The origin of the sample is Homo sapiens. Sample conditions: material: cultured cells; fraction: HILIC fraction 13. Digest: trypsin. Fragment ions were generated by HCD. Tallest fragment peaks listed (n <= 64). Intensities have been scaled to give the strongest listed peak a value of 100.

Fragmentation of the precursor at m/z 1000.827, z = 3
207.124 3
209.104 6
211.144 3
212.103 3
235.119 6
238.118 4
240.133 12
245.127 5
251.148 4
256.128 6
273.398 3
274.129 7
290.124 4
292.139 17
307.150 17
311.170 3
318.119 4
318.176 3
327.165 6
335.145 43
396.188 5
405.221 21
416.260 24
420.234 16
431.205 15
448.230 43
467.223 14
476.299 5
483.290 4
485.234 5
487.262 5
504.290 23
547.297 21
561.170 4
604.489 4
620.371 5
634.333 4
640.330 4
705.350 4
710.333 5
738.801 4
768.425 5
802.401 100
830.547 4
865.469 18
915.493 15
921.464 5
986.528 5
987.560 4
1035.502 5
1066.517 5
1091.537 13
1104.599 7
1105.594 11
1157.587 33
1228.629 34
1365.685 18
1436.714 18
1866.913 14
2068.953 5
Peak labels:
416.260,y3 +QIR
705.350,y6 +SSD
802.401,y7 +P
915.493,y8 +I
986.528,y9 +A
1157.587,y11 +GN
1228.629,y12 +A
1365.685,y13 +H
1436.714,y14 +A
1866.913,y17 +PFW
335.145,b3 +(carb)-GPH
448.230,b4 +L
547.297,b5 +V
2068.953,b20-NH3
1091.537,b21-NH3(2+)
307.150,a3
420.234,a4
207.124,int PH-CO
209.104,int AH
211.144,int IP
235.119,int PH
245.127,int PF
251.148,int HL
431.205,int PFW
Matches:
1) (carb)-GPHLVQSDGTVPFWAHAGNAIPSSDQIR - 0.99
Elemental formula: C132H198N40O41 | Monoisotopic mass: 2999.4638 Da | Share of listed intensity explained: 65% | Bond coverage: 13 of 27 | From protein: Protein ERGIC-53 (LMAN1, P49257) | Protein positions: 54-81